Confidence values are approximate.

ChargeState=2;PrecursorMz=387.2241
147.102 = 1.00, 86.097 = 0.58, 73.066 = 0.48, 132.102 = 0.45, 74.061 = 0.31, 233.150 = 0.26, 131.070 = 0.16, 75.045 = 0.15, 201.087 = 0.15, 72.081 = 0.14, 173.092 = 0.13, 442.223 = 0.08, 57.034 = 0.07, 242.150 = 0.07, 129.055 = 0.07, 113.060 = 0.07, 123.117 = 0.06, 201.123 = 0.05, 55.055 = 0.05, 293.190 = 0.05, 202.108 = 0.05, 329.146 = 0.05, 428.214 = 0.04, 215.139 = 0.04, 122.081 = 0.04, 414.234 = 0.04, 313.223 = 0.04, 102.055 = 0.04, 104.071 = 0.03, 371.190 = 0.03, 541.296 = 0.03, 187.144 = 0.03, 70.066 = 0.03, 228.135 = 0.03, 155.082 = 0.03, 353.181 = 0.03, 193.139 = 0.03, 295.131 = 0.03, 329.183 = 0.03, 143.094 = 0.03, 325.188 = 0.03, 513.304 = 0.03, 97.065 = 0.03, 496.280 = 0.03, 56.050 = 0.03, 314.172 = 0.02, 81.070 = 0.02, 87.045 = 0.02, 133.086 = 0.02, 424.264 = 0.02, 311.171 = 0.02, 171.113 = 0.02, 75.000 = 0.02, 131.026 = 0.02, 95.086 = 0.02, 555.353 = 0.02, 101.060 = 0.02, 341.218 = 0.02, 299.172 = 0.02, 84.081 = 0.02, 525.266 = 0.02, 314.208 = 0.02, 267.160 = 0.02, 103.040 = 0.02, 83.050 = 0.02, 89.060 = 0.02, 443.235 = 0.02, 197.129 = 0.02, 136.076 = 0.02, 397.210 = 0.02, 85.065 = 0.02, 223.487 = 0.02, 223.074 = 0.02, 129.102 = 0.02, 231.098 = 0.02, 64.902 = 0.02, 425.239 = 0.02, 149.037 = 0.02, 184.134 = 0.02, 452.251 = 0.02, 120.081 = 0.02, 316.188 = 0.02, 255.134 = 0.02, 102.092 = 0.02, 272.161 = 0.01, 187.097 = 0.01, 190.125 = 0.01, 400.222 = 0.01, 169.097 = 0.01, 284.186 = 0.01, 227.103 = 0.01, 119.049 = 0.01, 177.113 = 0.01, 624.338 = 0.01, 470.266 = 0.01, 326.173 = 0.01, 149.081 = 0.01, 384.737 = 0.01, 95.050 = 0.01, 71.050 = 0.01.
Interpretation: AEIGAVTL (very strong, 98%)
Molecular formula: C34H60N8O12
Monoisotopic mass: 772.4331 Da
Precursor mass error: +0.7 ppm
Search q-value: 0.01
Annotation: 72.08 (immonium V), 74.06 (immonium T), 86.10 (immonium L/I), 102.06 (immonium E), 132.10 (y1), 173.09 (a2), 201.09 (b2), 215.14 (y2-H2O), 228.14 (GAV internal), 233.15 (y2), 242.15 (IGA internal), 272.16 (AVT internal), 314.17 (b3), 314.21 (y3-H2O), 329.18 (GAVT internal), 341.22 (IGAV internal), 353.18 (b4-H2O), 371.19 (b4), 513.30 (a6), 541.30 (b6), 555.35 (y6-H2O), 624.34 (b7-H2O)

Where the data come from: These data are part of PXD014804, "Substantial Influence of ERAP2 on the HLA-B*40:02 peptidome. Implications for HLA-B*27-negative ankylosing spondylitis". The origin of the sample is Homo sapiens. Experimental condition: strain: HMy2.C1R transfected with HLA-B*40:02; material: B lymphoblastoid cells; extract: HLA class I-bound peptides (W6/32 immunoaffinity, acid elution). The peptides were analyzed without enzymatic digestion. Spectra from Q Exactive, fragmentation method HCD.